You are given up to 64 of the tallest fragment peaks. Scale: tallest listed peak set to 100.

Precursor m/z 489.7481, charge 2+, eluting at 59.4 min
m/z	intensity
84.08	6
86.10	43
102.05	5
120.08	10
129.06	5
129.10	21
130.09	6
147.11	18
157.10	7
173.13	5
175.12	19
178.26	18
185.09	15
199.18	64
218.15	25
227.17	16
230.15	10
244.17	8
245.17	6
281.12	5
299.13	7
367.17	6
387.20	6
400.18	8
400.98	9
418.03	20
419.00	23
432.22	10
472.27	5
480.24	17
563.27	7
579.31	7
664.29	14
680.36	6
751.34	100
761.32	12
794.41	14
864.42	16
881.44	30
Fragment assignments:
* 147.11 = y(1) +K
* 218.15 = y(2) +A
* 480.24 = y(4) +FD
* 579.31 = y(5) +V
* 680.36 = y(6) +T
* 794.41 = y(7) +N
* 881.44 = y(8) +S
* 185.09 = b(2) +PS
* 400.18 = b(4) +NT
* 129.10 = y(1)-H2O
* 130.09 = y(1)-NH3
* 864.42 = y(8)-NH3
* 432.22 = y(8)-H2O^2
* 281.12 = b(3)-H2O
* 157.10 = a(2)
* 84.08 = Imm-K-NH3
* 120.08 = Imm-F
ID: PSNTVFDAK
Chance of being right: 99%
Modifications: none
Share of listed intensity explained: 35%
Cleavages seen: 7 of 8
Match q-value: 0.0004
Measured neutral mass: 977.482 Da
Termini: one end was not made by the enzyme

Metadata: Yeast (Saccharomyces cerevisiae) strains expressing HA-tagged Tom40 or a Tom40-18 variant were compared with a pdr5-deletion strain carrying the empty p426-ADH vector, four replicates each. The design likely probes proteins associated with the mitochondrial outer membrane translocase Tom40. Sample details: organism: Saccharomyces cerevisiae. Enzyme used for proteolysis: trypsin. Fragmentation mode: HCD.